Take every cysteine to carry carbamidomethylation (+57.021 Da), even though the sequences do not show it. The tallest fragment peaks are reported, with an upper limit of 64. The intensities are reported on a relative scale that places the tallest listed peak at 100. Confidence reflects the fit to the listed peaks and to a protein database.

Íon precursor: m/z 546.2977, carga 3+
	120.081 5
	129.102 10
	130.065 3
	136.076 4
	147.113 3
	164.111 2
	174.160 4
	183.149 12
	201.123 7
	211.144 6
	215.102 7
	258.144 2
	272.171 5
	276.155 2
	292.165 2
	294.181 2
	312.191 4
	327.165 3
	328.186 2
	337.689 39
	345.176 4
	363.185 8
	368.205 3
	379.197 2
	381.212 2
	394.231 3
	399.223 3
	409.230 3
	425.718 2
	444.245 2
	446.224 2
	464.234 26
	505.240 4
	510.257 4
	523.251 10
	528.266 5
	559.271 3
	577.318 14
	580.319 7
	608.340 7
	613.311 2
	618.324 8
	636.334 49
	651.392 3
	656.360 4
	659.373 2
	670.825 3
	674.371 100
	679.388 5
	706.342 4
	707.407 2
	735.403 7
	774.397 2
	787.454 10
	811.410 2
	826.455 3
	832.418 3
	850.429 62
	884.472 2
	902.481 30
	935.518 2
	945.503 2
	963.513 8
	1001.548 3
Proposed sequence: KYSGSLVDLPITSEK
How sure: 99%
Mods: none
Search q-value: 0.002
Protein match: Secreted aspartic protease 5 (SAP5, P43094)
Position in protein: 255-269
Taxon: Candida albicans
Cleavage: one end was not made by the enzyme
Annotated peaks:
147.113	y1
276.155	y2
363.185	y3
464.234	y4
577.318	y5
674.371	y6
337.689	y6²⁺
787.454	y7
394.231	y7²⁺
902.481	y8
1001.548	y9
292.165	b2
379.197	b3
523.251	b5
636.334	b6
735.403	b7
368.205	b7²⁺
850.429	b8
425.718	b8²⁺
963.513	b9
129.102	y1-H2O
258.144	y2-H2O
345.176	y3-H2O
446.224	y4-H2O
656.360	y6-H2O
884.472	y8-H2O
505.240	b5-H2O
618.324	b6-H2O
832.418	b8-H2O
945.503	b9-H2O
608.340	a6
707.407	a7
935.518	a9
183.149	internal LP-CO
201.123	internal SL
211.144	internal LP
215.102	internal VD
294.181	internal PIT-H2O
312.191	internal PIT
328.186	internal LVD
399.223	internal PITS
528.266	internal PITSE
136.076	Imm-Y

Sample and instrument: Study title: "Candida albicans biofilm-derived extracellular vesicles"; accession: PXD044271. The biological source of the sample is Candida albicans. Recorded for this sample: strain: SC5314; material: biofilm-derived extracellular vesicles; medium: RPMI 1640 with HEPES; time: 48 h biofilm growth. The digestion used trypsin. Data were collected on Q Exactive HF.